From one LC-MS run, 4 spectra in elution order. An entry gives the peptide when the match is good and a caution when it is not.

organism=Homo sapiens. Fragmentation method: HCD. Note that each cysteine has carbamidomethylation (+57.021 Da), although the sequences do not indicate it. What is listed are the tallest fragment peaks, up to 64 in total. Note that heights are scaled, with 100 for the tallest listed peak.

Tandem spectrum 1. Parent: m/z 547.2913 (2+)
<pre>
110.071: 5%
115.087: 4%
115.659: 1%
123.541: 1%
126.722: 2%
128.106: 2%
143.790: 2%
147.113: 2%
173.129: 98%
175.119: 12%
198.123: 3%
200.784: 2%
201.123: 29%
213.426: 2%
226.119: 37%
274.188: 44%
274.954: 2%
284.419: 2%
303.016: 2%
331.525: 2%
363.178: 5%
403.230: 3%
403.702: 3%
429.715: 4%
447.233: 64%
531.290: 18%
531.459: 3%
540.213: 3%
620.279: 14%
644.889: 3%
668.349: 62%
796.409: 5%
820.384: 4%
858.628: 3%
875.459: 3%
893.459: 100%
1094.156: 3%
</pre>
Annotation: 175.119 y1 +R, 274.188 y2 +V, 403.230 y3 +E, 531.290 y4 +Q, 668.349 y5 +H, 796.409 y6 +Q, 893.459 y7 +P, 447.233 y7^2, 201.123 b2 +TV, 173.129 a2, 198.123 internal-PQ-CO, 226.119 internal-PQ, 363.178 internal-PQH, 620.279 internal-PQHQE, 110.071 imm. H
Peptide matches:
  TVPQHQEVR	99%
Protein match: HCLS1-binding protein 3 (HS1BP3, Q53T59) | Protein positions: 23-31 | Order taken from the database: T1-V2

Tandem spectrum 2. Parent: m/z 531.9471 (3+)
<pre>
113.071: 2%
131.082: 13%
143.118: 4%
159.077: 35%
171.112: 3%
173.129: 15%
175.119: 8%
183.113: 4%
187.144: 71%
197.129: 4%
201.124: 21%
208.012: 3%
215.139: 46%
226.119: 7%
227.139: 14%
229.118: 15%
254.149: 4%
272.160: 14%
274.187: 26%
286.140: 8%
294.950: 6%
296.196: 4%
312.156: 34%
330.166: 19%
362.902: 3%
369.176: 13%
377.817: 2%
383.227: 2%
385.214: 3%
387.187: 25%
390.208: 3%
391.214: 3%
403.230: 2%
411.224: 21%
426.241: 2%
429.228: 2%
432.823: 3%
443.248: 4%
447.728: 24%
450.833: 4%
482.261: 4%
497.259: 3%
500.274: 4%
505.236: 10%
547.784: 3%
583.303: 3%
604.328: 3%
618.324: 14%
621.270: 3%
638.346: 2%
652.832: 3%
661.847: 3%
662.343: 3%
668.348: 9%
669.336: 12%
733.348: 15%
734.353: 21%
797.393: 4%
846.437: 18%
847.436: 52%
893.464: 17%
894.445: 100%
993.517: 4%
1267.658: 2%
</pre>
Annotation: 175.119 y1 +R, 274.187 y2 +V, 403.230 y3 +E, 668.348 y5 +HQ, 797.393 y6 +Q(deam), 894.445 y7 +P, 447.728 y7^2, 993.517 y8 +V, 497.259 y8^2, 547.784 y9^2 +T, 604.328 y10^2 +L, 661.847 y11^2 +D, 159.077 b2 +TG, 272.160 b3 +L, 387.187 b4 +D, 500.274 b5 +L, 385.214 y3-H2O, 652.832 y11-H2O^2, 254.149 b3-H2O, 369.176 b4-H2O, 482.261 b5-H2O, 583.303 b6-H2O, 131.082 a2, 286.140 internal-GLD, 312.156 internal-DLT-H2O, 330.166 internal-DLT, 443.248 internal-LDLT, 662.343 y11^2 isotope
Peptide matches:
  TGLDLTVPQ(deam)HQEVR	70%
  TGLDLTVPQHQ(deam)EVR	30%
These differ only in where the modification sits.
Protein match: HCLS1-binding protein 3 (HS1BP3, Q53T59) | Protein positions: 18-31

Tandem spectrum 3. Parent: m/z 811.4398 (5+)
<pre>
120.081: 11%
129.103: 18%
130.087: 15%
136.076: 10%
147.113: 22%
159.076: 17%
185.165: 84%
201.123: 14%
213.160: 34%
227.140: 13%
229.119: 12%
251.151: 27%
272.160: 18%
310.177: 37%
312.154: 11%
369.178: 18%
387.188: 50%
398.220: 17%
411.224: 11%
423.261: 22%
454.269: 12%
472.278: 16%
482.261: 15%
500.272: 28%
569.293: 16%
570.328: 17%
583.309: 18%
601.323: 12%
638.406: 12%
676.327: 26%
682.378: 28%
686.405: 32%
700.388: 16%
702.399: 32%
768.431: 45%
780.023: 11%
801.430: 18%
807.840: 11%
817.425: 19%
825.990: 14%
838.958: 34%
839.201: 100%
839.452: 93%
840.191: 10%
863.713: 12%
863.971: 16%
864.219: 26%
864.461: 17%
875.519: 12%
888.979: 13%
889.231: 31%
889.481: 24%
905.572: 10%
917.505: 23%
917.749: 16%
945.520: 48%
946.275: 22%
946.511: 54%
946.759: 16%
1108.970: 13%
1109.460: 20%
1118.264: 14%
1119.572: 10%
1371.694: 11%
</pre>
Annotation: 147.113 y1 +K, 825.990 y14^2, 875.519 y15^2 +V, 1118.264 y29^3, 159.076 b2 +TG, 272.160 b3 +L, 387.188 b4 +D, 500.272 b5 +L, 601.323 b6 +T, 700.388 b7 +V, 129.103 y1-H2O, 130.087 y1-NH3, 369.178 b4-H2O, 482.261 b5-H2O, 583.309 b6-H2O, 682.378 b7-H2O, 472.278 a5, 807.840 precursor-NH3^5, 120.081 imm. F, 136.076 imm. Y
Peptide matches:
  TGLDLTVPQHQEVRGKMMSGHVEYQILVVTRLAAFK via the M+1 peak	90%
Protein match: HCLS1-binding protein 3 (HS1BP3, Q53T59) | Protein positions: 18-53 | Order taken from the database: T1-G2, P8-H21, E23-F35

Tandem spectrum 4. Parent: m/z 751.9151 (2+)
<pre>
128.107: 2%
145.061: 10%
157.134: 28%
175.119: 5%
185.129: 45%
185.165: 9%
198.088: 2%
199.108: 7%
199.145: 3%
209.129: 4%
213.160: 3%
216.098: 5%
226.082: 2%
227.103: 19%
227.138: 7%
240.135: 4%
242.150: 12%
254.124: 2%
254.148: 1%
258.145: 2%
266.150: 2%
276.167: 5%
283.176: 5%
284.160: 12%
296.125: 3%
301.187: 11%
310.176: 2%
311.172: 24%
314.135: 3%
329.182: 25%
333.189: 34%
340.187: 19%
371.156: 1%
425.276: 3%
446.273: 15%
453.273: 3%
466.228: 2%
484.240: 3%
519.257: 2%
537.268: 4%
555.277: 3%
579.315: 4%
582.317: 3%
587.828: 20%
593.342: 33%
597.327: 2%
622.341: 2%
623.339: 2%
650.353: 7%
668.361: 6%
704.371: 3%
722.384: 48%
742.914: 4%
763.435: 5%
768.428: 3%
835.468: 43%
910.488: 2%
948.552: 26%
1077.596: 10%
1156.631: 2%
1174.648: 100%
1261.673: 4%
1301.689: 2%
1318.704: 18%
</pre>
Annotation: 175.119 y1 +R, 276.167 y2 +T, 333.189 y3 +G, 446.273 y4 +L, 593.342 y5 +F, 722.384 y6 +E, 835.468 y7 +L, 948.552 y8 +L, 1077.596 y9 +E, 1174.648 y10 +P, 587.828 y10^2, 1261.673 y11 +S, 1318.704 y12 +G, 185.129 b2 +LA, 242.150 b3 +G, 329.182 b4 +S, 555.277 b6 +PE, 668.361 b7 +L, 910.488 b9 +LE, 704.371 y6-H2O, 1156.631 y10-H2O, 579.315 y10-NH3^2, 622.341 y11-H2O^2, 311.172 b4-H2O, 537.268 b6-H2O, 650.353 b7-H2O, 763.435 b8-H2O, 157.134 a2, 301.187 a4, 742.914 precursor-H2O^2, 145.061 internal-GS, 198.088 internal-AGS-H2O, 199.108 internal-PE-CO, 216.098 internal-AGS, 227.103 internal-PE, 296.125 internal-SPE-H2O, 314.135 internal-SPE, 340.187 internal-PEL, 371.156 internal-GSPE, 453.273 internal-PELL, 582.317 internal-PELLE
Peptide matches:
  LAGSPELLEFLGTR	99%
Protein match: HCLS1-binding protein 3 (HS1BP3, Q53T59) | Protein positions: 125-138 | Order taken from the database: L1-A2